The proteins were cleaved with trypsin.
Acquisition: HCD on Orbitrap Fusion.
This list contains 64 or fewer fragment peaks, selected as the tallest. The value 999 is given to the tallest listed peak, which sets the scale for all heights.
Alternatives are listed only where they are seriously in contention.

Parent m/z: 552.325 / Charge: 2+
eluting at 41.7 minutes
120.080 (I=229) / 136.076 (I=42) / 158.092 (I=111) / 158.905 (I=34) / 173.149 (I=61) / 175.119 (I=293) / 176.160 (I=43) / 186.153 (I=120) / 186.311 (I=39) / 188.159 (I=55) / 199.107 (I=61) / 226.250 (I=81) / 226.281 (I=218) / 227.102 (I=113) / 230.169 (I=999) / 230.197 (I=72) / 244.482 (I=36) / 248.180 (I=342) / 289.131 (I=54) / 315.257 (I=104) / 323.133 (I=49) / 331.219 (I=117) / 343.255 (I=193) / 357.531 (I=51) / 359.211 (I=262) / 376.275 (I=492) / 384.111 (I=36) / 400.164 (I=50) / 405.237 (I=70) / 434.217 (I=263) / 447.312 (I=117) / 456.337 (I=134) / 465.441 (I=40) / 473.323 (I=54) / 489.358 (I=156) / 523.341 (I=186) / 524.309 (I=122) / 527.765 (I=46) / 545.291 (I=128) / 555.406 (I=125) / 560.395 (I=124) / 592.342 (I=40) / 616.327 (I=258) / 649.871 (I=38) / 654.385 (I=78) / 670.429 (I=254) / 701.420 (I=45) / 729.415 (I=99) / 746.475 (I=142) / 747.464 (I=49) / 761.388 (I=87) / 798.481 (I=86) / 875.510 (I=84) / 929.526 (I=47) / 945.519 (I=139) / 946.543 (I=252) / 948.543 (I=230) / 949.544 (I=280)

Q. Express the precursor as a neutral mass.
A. The neutral mass is 1102.635 Da, from (m/z − 1.00728) × 2.

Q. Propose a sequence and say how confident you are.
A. [TMT6plex]-LLVDQMR
Probability: 95%

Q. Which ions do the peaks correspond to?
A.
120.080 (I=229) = none / 136.076 (I=42) = none / 158.092 (I=111) = y1-17 / 158.905 (I=34) = none / 173.149 (I=61) = none / 175.119 (I=293) = y1 / 176.160 (I=43) = none / 186.153 (I=120) = none / 186.311 (I=39) = none / 188.159 (I=55) = none / 199.107 (I=61) = none / 226.250 (I=81) = none / 226.281 (I=218) = none / 227.102 (I=113) = none / 230.169 (I=999) = intact tag / 230.197 (I=72) = none / 244.482 (I=36) = none / 248.180 (I=342) = none / 289.131 (I=54) = y2-17 / 315.257 (I=104) = a1 / 323.133 (I=49) = none / 331.219 (I=117) = none / 343.255 (I=193) = b1 / 357.531 (I=51) = none / 359.211 (I=262) = none / 376.275 (I=492) = none / 384.111 (I=36) = none / 400.164 (I=50) = none / 405.237 (I=70) = none / 434.217 (I=263) = y3 / 447.312 (I=117) = none / 456.337 (I=134) = b2 / 465.441 (I=40) = none / 473.323 (I=54) = none / 489.358 (I=156) = none / 523.341 (I=186) = none / 524.309 (I=122) = none / 527.765 (I=46) = none / 545.291 (I=128) = none / 555.406 (I=125) = b3 / 560.395 (I=124) = none / 592.342 (I=40) = none / 616.327 (I=258) = none / 649.871 (I=38) = none / 654.385 (I=78) = none / 670.429 (I=254) = b4 / 701.420 (I=45) = none / 729.415 (I=99) = none / 746.475 (I=142) = none / 747.464 (I=49) = none / 761.388 (I=87) = y6 / 798.481 (I=86) = b5 / 875.510 (I=84) = none / 929.526 (I=47) = b6 / 945.519 (I=139) = none / 946.543 (I=252) = none / 948.543 (I=230) = none / 949.544 (I=280) = none

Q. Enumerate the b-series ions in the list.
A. b1, b2, b3, b4, b5 and b6.